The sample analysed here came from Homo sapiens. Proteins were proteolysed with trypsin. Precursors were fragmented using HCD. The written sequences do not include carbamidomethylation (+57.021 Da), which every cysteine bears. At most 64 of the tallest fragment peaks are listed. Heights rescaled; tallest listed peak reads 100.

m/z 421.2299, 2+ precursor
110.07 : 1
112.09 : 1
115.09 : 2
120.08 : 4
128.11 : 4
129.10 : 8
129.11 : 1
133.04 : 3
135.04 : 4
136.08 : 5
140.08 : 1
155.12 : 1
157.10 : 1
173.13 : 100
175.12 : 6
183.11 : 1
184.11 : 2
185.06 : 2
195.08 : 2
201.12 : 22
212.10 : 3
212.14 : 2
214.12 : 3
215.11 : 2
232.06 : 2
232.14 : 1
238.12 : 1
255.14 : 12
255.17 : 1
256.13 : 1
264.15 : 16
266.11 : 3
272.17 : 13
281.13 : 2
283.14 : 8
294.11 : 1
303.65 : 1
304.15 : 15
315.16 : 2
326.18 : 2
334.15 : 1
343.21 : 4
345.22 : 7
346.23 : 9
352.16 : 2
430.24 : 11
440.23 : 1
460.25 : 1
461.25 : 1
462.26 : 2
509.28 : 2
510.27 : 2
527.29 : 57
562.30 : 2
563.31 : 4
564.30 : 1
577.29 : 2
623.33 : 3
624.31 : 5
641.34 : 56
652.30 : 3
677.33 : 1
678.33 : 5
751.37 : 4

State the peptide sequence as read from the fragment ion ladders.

In neutral form, the 2+ precursor at m/z 421.2299 has a mass of 840.445 Da.

Reading the y ions from the C-terminus, with water plus a proton (19.018) as the start:
y1 175.12: +156.10 = R
y2 272.17: +97.05 = P
y3 343.21: +71.04 = A
y4 430.24: +87.03 = S
y5 527.29: +97.05 = P
y6 641.34: +114.05 = N
Mass difference, last y ion to MH+: 200.11 = a mass that would fit L/I + S, or T + V

The b ladder begins at 1.007 (a proton) and is read from the N-terminus:
b2 201.12: +200.11 = a mass that would fit L/I + S, or T + V
b3 315.16: +114.04 = N

The steps fix (200.11 Da)NPSAPR, where a mass stands for residues that they leave open.

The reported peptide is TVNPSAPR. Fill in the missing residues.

- TV: calculated 200.116, observed 200.11
Total: 840.445 Da calculated, 840.445 Da from the precursor.

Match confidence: very strong
Ion assignments: 173.13 is a2; 527.29 is y5; 641.34 is y6; 201.12 is b2; 264.15 is y5 2+; 272.17 is y2; 255.14 is y2-NH3; 430.24 is y4; 175.12 is y1; 624.31 is y6-NH3; 343.21 is y3; 623.33 is y6-H2O; 214.12 is int. VN; 212.10 is int. NP; 510.27 is y5-NH3; 326.18 is y3-NH3; 315.16 is b3; 184.11 is int. NP-CO; 509.28 is y5-H2O; 183.11 is b2-H2O; 112.09 is R-NH3 immonium; 129.11 is R immonium